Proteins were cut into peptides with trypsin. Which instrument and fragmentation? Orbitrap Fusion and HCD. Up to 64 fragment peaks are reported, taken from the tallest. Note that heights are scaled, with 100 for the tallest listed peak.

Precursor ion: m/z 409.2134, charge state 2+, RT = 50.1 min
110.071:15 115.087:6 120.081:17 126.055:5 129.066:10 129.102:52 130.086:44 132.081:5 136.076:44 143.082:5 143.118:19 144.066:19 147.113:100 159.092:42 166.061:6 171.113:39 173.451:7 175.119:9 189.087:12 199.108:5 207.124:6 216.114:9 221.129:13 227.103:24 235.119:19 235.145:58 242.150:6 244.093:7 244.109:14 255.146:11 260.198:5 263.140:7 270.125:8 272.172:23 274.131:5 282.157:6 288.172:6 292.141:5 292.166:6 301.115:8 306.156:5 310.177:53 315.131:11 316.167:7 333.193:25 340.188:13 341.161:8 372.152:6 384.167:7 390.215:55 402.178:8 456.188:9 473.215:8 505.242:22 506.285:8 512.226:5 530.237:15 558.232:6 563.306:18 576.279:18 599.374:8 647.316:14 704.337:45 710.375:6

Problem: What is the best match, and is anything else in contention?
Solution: LGAADGWK - 99%

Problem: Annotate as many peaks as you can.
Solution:
| m/z | ion |
|---|---|
| 147.113 | y1 |
| 333.193 | y2 |
| 390.215 | y3 |
| 505.242 | y4 |
| 576.279 | y5 |
| 647.316 | y6 |
| 704.337 | y7 |
| 171.113 | b2 |
| 242.150 | b3 |
| 129.102 | y1-H2O |
| 130.086 | y1-NH3 |
| 316.167 | y2-NH3 |
| 143.118 | a2 |
| 244.093 | int(ADG) |
| 315.131 | int(GAAD) |
| 159.092 | immonium W |
Probable co-eluting peptide: APHM(+15.99)VGGGVTFGPHPR/4 at m/z 408.96, with y1 175.119, y2 272.172, b3 306.156, y4 506.285, y5 563.306, y6 710.375